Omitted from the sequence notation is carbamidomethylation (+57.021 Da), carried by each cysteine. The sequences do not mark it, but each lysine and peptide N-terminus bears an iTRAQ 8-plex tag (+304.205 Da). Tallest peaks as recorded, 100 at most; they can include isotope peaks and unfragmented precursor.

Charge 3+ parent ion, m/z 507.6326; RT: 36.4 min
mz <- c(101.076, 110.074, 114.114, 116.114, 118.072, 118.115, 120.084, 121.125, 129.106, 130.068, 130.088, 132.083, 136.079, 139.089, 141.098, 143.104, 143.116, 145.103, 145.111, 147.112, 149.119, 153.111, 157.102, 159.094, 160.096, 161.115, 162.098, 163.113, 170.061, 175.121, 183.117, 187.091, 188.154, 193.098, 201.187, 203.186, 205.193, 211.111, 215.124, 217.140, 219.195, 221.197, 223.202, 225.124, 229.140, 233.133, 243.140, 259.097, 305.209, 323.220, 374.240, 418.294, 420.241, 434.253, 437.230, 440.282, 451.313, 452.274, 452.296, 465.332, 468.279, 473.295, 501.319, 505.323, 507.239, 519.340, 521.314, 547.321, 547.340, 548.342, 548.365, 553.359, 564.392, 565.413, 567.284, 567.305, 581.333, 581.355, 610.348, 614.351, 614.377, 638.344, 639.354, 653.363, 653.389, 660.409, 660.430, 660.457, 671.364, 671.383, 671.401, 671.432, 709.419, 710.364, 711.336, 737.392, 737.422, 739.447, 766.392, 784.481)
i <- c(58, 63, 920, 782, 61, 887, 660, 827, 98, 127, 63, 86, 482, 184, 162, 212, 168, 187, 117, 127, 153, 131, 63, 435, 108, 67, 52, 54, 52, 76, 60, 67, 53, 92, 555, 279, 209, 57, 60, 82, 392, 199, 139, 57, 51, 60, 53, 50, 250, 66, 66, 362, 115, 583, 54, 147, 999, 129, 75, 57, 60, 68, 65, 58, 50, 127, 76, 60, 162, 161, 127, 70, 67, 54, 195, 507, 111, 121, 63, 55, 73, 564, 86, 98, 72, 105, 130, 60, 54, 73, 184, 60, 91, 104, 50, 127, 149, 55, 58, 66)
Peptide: FDAVIGYK (secure, 99%)
Elemental formula: C58[13C]14H113N15[15N]2O18
Error: -6.6 ppm
Share of listed intensity explained: 32%
Backbone bonds with an ion: 7 of 7
Source protein: Estradiol 17-beta-dehydrogenase 11 (HSD17B11, A0ABI7YT03)
Protein positions: 289-296
Neutral mass: 1519.876 Da
Order taken from the database: none
Fragment annotation: reporter ion at 114.11; reporter ion at 116.11; reporter ion at 118.12; whole tag at 305.21; y1 at 451.31; b1 at 452.27; b2 at 567.31; a3 at 610.35; y2 at 614.38; b3 at 638.34; y3-H2O at 653.39; y3 at 671.40; b4 at 737.42; y4 at 784.48

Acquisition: Species sampled: Felis catus. Recorded for this sample: time: 7 days post-infection. Enzymatic digestion was performed using trypsin. Spectrometer: TripleTOF 5600.